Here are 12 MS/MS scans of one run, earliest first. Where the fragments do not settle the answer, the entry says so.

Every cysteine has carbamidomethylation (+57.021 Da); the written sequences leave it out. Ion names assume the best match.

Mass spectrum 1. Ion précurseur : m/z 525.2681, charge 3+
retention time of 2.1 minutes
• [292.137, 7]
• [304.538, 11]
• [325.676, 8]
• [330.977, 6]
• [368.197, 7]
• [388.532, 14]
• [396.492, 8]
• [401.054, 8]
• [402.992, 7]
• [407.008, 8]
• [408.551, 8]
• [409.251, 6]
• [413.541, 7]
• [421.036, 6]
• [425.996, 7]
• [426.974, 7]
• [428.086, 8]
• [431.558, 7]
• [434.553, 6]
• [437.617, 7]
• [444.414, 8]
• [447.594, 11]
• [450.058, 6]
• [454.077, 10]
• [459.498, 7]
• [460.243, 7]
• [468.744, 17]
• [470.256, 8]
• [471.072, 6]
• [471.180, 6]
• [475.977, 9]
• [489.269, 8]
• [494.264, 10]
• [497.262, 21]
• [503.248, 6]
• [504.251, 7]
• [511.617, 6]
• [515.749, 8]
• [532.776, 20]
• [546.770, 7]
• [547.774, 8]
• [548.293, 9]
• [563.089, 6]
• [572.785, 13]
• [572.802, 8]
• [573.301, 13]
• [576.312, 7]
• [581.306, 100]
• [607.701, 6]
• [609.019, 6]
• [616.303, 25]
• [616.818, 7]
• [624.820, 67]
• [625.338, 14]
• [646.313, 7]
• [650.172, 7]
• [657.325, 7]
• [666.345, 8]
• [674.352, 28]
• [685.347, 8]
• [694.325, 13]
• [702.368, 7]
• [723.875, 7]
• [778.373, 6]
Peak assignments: 468.744 -> y7++, 497.262 -> y8++, 532.776 -> y9++, 581.306 -> y10++, 624.820 -> y11++, 674.352 -> y12++, 548.293 -> y4-NH3, 685.347 -> y5-NH3, 460.243 -> y7-NH3++, 572.802 -> y10-NH3++, 616.303 -> y11-NH3++, 292.137 -> GPH internal
Proposed sequence: EPVSPAGPHHHRPR
P(correct): 0.90
Formula: C68H104N26O18
Explained intensity: 43%
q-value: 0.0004
Precursor neutral mass: 1572.782 Da

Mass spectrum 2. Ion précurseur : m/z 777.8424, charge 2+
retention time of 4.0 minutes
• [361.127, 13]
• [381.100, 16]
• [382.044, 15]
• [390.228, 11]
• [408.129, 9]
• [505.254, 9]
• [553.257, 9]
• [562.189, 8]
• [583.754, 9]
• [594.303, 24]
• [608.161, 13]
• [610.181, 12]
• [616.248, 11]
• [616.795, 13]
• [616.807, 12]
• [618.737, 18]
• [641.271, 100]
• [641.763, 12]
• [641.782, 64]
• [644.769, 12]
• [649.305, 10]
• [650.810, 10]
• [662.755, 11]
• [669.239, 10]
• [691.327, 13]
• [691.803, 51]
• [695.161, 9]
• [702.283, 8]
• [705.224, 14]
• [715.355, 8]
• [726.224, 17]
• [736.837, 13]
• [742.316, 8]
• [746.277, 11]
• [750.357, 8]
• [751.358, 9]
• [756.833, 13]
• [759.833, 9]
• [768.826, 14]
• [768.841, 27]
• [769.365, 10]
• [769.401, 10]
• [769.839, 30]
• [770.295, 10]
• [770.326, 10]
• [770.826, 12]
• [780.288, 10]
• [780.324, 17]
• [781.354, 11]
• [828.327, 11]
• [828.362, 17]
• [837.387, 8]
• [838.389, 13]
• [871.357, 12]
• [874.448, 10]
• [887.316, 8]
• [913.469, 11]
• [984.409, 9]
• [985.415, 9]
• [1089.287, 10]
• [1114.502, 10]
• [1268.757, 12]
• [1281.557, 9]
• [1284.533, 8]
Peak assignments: 390.228 -> y3, 505.254 -> y4, 649.305 -> y6, 750.357 -> y7, 837.387 -> y8, 984.409 -> y9, 1281.557 -> y12, 641.271 -> y12++, 691.803 -> y13++, 583.754 -> y11-H2O++, 553.257 -> b6-H2O, 768.841 -> prec-H2O++, 985.415 -> y9 M+1
Proposed sequence: TATPEAM[Oxidation]STSGDKDK
P(correct): 0.99
Formula: C61H103N17O28S
Explained intensity: 29%
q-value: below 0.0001
Precursor neutral mass: 1553.670 Da

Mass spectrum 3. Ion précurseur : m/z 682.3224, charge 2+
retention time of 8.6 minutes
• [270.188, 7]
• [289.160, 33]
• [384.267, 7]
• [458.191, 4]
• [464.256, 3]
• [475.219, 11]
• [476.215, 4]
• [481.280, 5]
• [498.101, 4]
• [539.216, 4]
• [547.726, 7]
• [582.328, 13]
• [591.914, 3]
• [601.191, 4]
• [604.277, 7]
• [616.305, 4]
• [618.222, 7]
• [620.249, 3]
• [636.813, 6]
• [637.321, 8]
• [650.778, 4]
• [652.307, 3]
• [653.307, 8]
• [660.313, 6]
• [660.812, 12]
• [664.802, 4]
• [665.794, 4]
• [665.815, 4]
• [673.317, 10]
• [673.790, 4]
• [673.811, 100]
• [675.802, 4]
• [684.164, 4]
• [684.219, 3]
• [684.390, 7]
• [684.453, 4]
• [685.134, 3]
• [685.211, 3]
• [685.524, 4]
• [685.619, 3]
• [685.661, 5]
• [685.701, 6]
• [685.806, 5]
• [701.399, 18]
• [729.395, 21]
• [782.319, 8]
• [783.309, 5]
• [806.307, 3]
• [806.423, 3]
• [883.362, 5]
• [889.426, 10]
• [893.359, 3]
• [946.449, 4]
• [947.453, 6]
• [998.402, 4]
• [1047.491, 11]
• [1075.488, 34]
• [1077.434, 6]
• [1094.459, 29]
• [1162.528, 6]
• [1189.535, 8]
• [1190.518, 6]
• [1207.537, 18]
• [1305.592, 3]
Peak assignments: 289.160 -> y2, 475.219 -> y4, 782.319 -> y6, 883.362 -> y7, 1094.459 -> y9, 547.726 -> y9++, 1207.537 -> y10, 604.277 -> y10++, 270.188 -> b2, 481.280 -> b4, 582.328 -> b5, 729.395 -> b6, 889.426 -> b7, 946.449 -> b8, 1075.488 -> b9, 1189.535 -> b10, 458.191 -> y4-NH3, 618.222 -> y5-NH3, 1077.434 -> y9-NH3, 539.216 -> y9-NH3++, 1190.518 -> y10-NH3, 464.256 -> b4-NH3, 701.399 -> a6, 1047.491 -> a9, 673.317 -> prec-H2O++, 673.811 -> prec-NH3++
Proposed sequence: RLPNTFCGENR
P(correct): 0.99
Formula: C56H90N20O18S
Explained intensity: 69%
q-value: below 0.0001
Precursor neutral mass: 1362.630 Da

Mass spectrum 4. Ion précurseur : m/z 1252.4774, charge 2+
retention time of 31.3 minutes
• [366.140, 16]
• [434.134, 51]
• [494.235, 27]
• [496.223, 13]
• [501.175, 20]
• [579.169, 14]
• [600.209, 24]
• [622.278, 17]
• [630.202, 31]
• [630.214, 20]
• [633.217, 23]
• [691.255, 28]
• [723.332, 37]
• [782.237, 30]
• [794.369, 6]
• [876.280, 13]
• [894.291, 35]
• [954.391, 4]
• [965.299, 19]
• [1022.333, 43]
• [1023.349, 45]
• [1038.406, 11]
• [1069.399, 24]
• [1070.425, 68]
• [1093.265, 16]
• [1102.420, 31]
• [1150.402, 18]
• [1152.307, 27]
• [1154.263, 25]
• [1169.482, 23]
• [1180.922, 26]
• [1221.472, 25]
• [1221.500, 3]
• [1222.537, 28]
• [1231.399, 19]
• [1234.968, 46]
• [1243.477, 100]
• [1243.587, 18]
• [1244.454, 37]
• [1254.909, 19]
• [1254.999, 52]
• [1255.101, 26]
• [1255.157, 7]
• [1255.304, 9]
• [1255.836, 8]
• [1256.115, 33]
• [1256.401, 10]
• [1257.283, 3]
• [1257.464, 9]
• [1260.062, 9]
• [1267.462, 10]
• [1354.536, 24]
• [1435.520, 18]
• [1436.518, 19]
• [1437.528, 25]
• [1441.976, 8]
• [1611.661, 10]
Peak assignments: 494.235 -> y4, 622.278 -> y5, 723.332 -> y6, 794.369 -> y7, 954.391 -> y8, 1069.399 -> y9, 1354.536 -> y12, 1102.420 -> y19++, 894.291 -> b8, 1022.333 -> b9, 1150.402 -> b10, 1435.520 -> b13, 1221.500 -> y11-H2O, 1070.425 -> y19-CH4SO++, 501.175 -> b5-H2O, 630.214 -> b6-H2O, 876.280 -> b8-H2O, 1243.477 -> prec-H2O++, 1436.518 -> b13 M+1, 1437.528 -> b13 M+2
Proposed sequence: NADMSEDMQQDAVDCATQAM[Oxidation]EK
P(correct): 0.90
Formula: C95H154N28O43S4
Explained intensity: 41%
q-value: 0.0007
Precursor neutral mass: 2502.940 Da

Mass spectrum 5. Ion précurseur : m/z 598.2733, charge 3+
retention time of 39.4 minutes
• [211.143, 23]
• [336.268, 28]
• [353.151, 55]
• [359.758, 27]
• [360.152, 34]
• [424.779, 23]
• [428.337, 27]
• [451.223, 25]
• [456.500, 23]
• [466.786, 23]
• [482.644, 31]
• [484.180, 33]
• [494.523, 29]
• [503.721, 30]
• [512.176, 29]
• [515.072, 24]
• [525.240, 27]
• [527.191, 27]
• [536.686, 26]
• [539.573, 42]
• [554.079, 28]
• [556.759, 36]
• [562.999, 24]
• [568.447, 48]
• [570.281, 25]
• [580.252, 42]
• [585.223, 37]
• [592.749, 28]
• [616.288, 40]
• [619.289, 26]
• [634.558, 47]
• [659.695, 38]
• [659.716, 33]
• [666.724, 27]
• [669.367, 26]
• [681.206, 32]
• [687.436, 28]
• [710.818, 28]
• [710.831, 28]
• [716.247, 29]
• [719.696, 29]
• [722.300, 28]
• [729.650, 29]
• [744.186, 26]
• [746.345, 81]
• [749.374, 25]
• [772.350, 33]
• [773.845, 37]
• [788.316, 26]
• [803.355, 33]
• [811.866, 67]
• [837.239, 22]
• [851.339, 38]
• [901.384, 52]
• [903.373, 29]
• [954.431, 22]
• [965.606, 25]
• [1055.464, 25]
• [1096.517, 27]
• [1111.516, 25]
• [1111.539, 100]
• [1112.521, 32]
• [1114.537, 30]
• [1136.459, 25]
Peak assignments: 1111.539 -> y9, 710.831 -> y12++, 746.345 -> y13++, 811.866 -> y14++, 616.288 -> y10-NH3++, 803.355 -> y14-NH3++
Proposed sequence: AVMADGHPLESDTFFR
P(correct): 0.90
Formula: C79H117N21O25S
Explained intensity: 17%
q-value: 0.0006
Precursor neutral mass: 1791.798 Da

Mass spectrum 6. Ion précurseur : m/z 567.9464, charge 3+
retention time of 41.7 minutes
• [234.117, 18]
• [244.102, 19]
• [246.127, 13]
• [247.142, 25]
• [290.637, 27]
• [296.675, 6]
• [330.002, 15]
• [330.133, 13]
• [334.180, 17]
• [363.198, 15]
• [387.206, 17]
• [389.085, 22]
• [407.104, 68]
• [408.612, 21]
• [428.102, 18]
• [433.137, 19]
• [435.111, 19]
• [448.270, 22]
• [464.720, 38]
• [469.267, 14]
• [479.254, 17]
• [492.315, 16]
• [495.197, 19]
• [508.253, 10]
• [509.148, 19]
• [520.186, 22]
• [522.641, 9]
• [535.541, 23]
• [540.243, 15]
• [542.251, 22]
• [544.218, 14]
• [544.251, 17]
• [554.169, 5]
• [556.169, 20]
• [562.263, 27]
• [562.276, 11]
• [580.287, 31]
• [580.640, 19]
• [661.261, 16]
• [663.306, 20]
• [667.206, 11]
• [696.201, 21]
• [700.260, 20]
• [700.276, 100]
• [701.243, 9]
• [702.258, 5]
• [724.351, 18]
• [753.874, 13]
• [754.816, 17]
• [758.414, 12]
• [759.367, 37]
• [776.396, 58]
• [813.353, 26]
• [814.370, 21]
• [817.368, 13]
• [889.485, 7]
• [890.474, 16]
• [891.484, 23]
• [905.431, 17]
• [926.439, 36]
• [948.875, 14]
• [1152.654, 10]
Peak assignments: 540.243 -> y4, 700.276 -> y5, 813.353 -> y6, 926.439 -> y7, 580.287 -> b5, 290.637 -> b5++, 776.396 -> b7, 889.485 -> b8, 562.263 -> b5-H2O, 759.367 -> b7-NH3, 562.276 -> prec-NH3+++, 407.104 -> CMD internal, 520.186 -> ICMD internal, 554.169 -> CMDF internal
Proposed sequence: LHQNSPVLICMDFK
P(correct): 0.90
Formula: C75H120N20O21S2
Explained intensity: 37%
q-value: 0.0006
Precursor neutral mass: 1700.817 Da

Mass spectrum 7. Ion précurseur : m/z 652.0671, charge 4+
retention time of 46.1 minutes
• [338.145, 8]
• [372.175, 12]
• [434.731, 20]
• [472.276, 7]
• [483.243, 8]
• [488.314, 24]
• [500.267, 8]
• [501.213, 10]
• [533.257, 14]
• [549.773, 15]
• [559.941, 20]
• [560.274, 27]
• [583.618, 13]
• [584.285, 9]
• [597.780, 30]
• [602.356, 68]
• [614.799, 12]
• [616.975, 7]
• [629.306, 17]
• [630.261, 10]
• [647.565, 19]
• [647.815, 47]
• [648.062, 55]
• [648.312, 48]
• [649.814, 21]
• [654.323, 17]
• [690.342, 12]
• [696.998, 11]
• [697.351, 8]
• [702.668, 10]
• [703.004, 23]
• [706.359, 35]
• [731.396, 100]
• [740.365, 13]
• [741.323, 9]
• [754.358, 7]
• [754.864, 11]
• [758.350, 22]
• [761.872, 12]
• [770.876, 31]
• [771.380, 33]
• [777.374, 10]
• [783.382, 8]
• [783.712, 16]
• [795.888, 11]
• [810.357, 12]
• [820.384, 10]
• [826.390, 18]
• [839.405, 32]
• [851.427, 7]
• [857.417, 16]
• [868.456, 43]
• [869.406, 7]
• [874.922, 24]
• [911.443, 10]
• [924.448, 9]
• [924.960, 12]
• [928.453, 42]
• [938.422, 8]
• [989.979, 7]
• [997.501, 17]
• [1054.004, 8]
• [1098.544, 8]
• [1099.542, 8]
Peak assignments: 488.314 -> y4, 602.356 -> y5, 731.396 -> y6, 868.456 -> y7, 434.731 -> y7++, 997.501 -> y8, 1098.544 -> y9, 549.773 -> y9++, 649.814 -> y11++, 706.359 -> y12++, 770.876 -> y13++, 839.405 -> y14++, 559.941 -> y14+++, 874.922 -> y15++, 583.618 -> y15+++, 702.668 -> y18+++, 740.365 -> y19+++, 783.382 -> y20+++, 826.390 -> y21+++, 500.267 -> b4, 629.306 -> b5, 758.350 -> b6, 857.417 -> b7, 928.453 -> b8, 533.257 -> b9++, 597.780 -> b10++, 654.323 -> b11++, 754.358 -> b13++, 869.406 -> b15++, 851.427 -> y7-NH3, 697.351 -> y12-H2O++, 761.872 -> y13-H2O++, 483.243 -> b4-NH3, 741.323 -> b6-NH3, 647.565 -> prec-H2O++++, 647.815 -> prec-NH3++++, 338.145 -> AHE internal, 372.175 -> EEL internal, 501.213 -> EELE internal, 560.274 -> y14+++ M+1, 648.062 -> prec-NH3++++ M+1, 648.312 -> prec-NH3++++ M+2, 703.004 -> y18+++ M+1, 754.864 -> b13++ M+1, 771.380 -> y13++ M+1, 783.712 -> y20+++ M+1, 1099.542 -> y9 M+1
Proposed sequence: KEELEEVAHELAETEHENTVLR
P(correct): 0.99
Formula: C110H177N31O42
Explained intensity: 87%
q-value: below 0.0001
Precursor neutral mass: 2604.239 Da

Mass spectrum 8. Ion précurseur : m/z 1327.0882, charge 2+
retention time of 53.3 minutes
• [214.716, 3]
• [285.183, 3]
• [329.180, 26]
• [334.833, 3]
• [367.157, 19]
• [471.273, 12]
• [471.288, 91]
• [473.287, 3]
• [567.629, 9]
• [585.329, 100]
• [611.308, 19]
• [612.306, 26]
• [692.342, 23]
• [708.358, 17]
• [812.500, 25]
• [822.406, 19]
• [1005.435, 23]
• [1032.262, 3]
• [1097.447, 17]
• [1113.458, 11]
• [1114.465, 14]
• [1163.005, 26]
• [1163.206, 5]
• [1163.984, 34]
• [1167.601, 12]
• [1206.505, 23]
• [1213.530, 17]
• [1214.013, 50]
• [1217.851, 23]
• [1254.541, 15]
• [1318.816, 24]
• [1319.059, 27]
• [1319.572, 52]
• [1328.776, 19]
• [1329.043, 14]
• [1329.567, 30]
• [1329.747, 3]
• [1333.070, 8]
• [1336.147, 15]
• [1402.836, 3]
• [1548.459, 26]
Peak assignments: 471.288 -> y4, 585.329 -> y5, 1114.465 -> y19++, 1163.005 -> y20++, 1213.530 -> y21++, 329.180 -> b3, 611.308 -> b6, 708.358 -> b7, 822.406 -> b8, 1113.458 -> b10
Proposed sequence: NLTPNAPNMCGM[Oxidation]YCSDLLNPNLK
P(correct): 0.75
Other contenders: NLTPNAPNM[Oxidation]CGMYCSDLLNPNLK, probability 0.15
Precursor neutral mass: 2652.162 Da

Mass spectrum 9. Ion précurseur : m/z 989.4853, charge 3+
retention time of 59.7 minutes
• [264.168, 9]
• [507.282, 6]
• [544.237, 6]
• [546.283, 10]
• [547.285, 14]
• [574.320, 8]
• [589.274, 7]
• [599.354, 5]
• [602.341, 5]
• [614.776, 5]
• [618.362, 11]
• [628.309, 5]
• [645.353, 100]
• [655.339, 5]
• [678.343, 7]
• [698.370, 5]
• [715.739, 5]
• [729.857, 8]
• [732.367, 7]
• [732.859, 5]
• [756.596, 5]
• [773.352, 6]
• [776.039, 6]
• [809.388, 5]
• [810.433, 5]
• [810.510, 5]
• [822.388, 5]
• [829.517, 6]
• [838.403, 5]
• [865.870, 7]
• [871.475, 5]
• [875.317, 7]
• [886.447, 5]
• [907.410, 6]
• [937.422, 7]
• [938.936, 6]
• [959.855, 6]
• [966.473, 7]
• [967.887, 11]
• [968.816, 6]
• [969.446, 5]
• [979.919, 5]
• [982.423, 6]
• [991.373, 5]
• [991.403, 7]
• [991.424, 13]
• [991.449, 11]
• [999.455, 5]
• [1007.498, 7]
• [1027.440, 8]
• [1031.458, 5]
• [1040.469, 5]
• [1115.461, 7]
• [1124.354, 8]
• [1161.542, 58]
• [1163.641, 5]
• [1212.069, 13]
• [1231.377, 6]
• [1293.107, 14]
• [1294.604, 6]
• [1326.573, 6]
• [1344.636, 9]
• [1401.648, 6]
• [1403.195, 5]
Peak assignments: 1007.498 -> y8, 1161.542 -> y20++, 546.283 -> b5, 645.353 -> b6, 991.449 -> y17-NH3++, 264.168 -> b3-H2O, 1401.648 -> b25-H2O++, 574.320 -> PITYV internal
Proposed sequence: APITYVPPEDSM[Oxidation]DLLTTVQAHYTYPK
P(correct): 0.60
Precursor neutral mass: 2965.434 Da

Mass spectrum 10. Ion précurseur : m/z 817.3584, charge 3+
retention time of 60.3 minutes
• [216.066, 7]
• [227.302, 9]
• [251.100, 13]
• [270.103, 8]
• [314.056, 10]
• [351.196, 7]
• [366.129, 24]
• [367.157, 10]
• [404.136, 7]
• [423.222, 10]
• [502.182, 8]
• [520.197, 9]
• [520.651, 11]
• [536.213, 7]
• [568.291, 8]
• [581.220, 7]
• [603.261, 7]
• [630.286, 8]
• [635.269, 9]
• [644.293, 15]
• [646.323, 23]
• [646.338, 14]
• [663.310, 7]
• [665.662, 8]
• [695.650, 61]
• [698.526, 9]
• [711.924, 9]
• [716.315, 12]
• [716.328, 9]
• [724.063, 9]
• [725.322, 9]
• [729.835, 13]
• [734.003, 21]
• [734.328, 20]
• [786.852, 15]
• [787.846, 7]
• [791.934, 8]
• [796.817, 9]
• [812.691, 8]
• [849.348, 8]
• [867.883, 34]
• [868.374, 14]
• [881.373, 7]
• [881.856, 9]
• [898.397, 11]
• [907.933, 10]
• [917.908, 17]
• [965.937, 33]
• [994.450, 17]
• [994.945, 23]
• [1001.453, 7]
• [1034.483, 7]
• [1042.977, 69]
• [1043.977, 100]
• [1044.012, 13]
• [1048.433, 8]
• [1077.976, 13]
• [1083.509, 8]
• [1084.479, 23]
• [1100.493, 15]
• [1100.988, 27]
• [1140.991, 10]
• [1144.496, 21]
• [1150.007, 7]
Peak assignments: 646.338 -> y5, 898.397 -> y7, 1084.479 -> y8, 867.883 -> y13++, 965.937 -> y15++, 994.450 -> y16++, 1042.977 -> y17++, 695.650 -> y17+++, 1100.493 -> y18++, 251.100 -> b2, 366.129 -> b3, 520.197 -> b5, 716.328 -> b7, 881.373 -> y7-NH3, 1034.483 -> y17-NH3++, 502.182 -> b5-H2O, 367.157 -> DPGP internal, 994.945 -> y16++ M+1, 1100.988 -> y18++ M+1
Proposed sequence: YSDPGPVYDCLVWHDGEVWR
P(correct): 0.90
Formula: C112H152N28O33S
Explained intensity: 43%
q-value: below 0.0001
Precursor neutral mass: 2449.053 Da

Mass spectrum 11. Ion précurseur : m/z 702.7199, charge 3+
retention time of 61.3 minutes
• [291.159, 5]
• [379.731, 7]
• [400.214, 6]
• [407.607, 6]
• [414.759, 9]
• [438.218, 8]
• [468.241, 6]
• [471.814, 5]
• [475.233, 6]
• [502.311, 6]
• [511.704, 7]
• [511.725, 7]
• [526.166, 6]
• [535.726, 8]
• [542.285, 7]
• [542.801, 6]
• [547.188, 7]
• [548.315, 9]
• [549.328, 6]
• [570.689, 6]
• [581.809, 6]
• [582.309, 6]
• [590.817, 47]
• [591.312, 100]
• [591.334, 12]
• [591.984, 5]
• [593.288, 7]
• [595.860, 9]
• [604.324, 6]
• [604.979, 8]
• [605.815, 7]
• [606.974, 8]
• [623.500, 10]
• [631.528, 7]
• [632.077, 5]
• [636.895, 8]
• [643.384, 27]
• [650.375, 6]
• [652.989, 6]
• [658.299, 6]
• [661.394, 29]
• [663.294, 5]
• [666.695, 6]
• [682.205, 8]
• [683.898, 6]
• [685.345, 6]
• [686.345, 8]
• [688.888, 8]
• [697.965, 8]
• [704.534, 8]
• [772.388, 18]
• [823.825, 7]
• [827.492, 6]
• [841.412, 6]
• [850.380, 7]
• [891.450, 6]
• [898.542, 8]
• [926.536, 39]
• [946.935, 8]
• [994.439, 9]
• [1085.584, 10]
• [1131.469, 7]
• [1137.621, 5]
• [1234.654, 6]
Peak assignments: 685.345 -> y6, 772.388 -> y7, 542.285 -> y10++, 590.817 -> y11++, 548.315 -> b5, 661.394 -> b6, 379.731 -> b7++, 926.536 -> b9, 581.809 -> y11-H2O++, 582.309 -> y11-NH3++, 1234.654 -> y12-NH3, 643.384 -> b6-H2O, 898.542 -> a9
Proposed sequence: LPHLSLPPAPPTLSDLGQPR
P(correct): 0.90
Formula: C96H156N26O27
Explained intensity: 32%
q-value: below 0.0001
Precursor neutral mass: 2105.138 Da

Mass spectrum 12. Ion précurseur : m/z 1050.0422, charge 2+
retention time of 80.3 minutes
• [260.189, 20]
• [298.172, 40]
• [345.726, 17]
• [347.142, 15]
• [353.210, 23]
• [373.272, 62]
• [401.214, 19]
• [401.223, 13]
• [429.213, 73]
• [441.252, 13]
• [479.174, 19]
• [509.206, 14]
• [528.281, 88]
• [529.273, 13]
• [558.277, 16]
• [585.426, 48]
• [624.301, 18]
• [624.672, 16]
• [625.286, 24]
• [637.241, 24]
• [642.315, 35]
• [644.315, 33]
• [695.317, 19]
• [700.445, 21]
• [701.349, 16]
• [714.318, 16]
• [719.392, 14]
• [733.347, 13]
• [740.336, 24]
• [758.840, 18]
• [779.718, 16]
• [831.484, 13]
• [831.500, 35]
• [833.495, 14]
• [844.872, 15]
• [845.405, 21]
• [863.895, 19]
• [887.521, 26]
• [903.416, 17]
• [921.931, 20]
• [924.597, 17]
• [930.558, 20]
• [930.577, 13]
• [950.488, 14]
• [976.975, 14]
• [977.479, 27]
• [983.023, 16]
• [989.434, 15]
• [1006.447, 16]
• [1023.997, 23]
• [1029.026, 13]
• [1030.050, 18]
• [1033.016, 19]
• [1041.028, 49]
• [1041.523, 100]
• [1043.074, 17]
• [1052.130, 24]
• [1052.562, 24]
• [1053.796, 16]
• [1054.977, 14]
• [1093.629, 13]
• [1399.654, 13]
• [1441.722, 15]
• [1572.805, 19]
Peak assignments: 373.272 -> y3, 585.426 -> y5, 700.445 -> y6, 831.500 -> y7, 930.577 -> y8, 1093.629 -> y9, 298.172 -> b3, 429.213 -> b4, 528.281 -> b5, 642.315 -> b6, 1006.447 -> b9, 1399.654 -> b12, 624.301 -> b6-H2O, 625.286 -> b6-NH3, 989.434 -> b9-NH3, 1041.028 -> prec-H2O++, 1041.523 -> prec-NH3++, 441.252 -> PLMV internal, 509.206 -> YVMD internal
Proposed sequence: SPLMVNSNYYVMDLVLIK
P(correct): 0.90
Formula: C96H155N21O27S2
Explained intensity: 46%
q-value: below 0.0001
Precursor neutral mass: 2098.070 Da

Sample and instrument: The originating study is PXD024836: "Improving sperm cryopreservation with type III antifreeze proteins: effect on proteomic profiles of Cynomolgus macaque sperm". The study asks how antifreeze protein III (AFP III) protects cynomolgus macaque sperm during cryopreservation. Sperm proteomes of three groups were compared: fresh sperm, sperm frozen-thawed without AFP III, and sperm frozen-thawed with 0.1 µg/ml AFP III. Sample conditions: organism: Macaca fascicularis; material: sperm. Enzyme used for proteolysis: trypsin. Acquired on timsTOF Pro.